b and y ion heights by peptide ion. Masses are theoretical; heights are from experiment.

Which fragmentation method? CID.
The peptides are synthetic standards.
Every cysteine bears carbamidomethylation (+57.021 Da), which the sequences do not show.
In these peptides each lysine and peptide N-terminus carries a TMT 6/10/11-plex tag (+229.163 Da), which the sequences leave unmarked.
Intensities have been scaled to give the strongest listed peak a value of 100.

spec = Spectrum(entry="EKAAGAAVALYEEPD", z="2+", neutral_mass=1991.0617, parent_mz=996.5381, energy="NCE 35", x=[529.324, 578.858, 614.377, 670.919, 752.450, 816.972, 858.545, 881.493, 930.019, 1057.641, 1156.709, 1227.746, 1340.830, 1503.894, 1632.936, 1633.864, 1761.979], h=[5, 9, 20, 24, 11, 30, 1, 100, 4, 3, 5, 4, 5, 1, 1, 1, 1], assignment=["b7 2+", "b8 2+", "b9 2+", "b10 2+", "b11 2+", "b12 2+", "b4", "b13 2+", "b14 2+", "b7", "b8", "b9", "b10", "b11", "b12", "y14", "b13"])

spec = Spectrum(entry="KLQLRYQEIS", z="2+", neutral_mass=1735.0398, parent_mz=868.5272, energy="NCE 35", x=[549.382, 587.428, 630.913, 639.298, 694.943, 700.512, 759.464, 795.400, 816.006, 828.571, 908.484, 941.655, 1036.542, 1097.756, 1149.626, 1517.920], h=[7, 13, 9, 3, 23, 4, 100, 8, 57, 8, 4, 4, 5, 2, 13, 2], assignment=["b5 2+", "b1", "b6 2+", "y5", "b7 2+", "b2", "b8 2+", "y6", "b9 2+", "b3", "y7", "b4", "y8", "b5", "y9", "b8"])

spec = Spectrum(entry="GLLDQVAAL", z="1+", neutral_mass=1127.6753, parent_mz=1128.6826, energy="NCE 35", x=[400.276, 513.360, 628.387, 756.445, 855.514, 926.551, 997.588], h=[7, 10, 81, 55, 80, 89, 100], assignment=["b2", "b3", "b4", "b5", "b6", "b7", "b8"])

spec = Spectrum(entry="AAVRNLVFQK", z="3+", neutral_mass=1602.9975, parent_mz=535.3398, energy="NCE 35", x=[301.207, 314.211, 326.205, 371.232, 372.244, 375.739, 376.276, 427.774, 471.313, 477.308, 504.334, 550.843, 567.353, 614.872, 616.887, 651.403, 652.406, 750.471, 863.555, 953.609, 977.598], h=[10, 31, 7, 24, 21, 3, 45, 24, 17, 38, 41, 17, 3, 28, 7, 100, 62, 24, 14, 7, 10], assignment=["b1", "b4 2+", "y3 2+", "b5 2+", "b2", "y4 2+", "y1", "b6 2+", "b3", "b7 2+", "y2", "b8 2+", "y7 2+", "b9 2+", "y8 2+", "y3", "y9 2+", "y4", "y5", "b7", "y6"])